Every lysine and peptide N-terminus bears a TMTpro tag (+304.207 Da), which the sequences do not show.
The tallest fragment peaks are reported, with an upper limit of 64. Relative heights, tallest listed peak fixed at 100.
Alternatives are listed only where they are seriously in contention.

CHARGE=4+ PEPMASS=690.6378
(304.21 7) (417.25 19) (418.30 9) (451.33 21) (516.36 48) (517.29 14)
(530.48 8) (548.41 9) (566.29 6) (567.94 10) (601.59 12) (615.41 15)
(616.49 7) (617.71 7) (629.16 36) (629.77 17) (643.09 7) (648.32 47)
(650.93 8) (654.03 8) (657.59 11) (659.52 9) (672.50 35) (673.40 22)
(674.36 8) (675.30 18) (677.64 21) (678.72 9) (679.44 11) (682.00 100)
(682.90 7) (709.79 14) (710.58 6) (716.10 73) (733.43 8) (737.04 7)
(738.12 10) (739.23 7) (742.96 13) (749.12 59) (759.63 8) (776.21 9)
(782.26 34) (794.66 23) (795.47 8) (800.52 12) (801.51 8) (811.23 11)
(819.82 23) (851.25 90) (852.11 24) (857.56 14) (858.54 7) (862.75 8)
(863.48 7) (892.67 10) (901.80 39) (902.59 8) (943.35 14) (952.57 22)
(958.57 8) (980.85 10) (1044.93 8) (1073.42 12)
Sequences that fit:
1. LLQYSDALEHLLTTGQGVVLER - 99%
PTMs: only the fixed ones | Share of listed intensity explained: 33% | Bond coverage: 11 of 21 | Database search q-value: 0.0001 | Species: Homo sapiens | Measured neutral mass: 2758.522 Da
Labelled peaks:
  304.21 y2
  417.25 y3
  516.36 y4
  517.29 y4 M+1
  530.48 y10++
  615.41 y5
  616.49 y5 M+1
  659.52 b3
  672.50 y6
  794.66 b11++
  800.52 y7
  801.51 y7 M+1
  851.25 b12++
  857.56 y8
  858.54 y8 M+1
  901.80 b13++
  958.57 y9
  980.85 b15++
  1044.93 b16++
  1073.42 b17++

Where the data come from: The sample was taken from Homo sapiens. The sample: strain: HEK293T; material: cultured cells; extract: AHA-labelled newly synthesized proteins, streptavidin enrichment. Enzyme: trypsin. Which instrument and fragmentation? Orbitrap Fusion Lumos and CID. The fragment scans are low resolution (about ±0.5 m/z).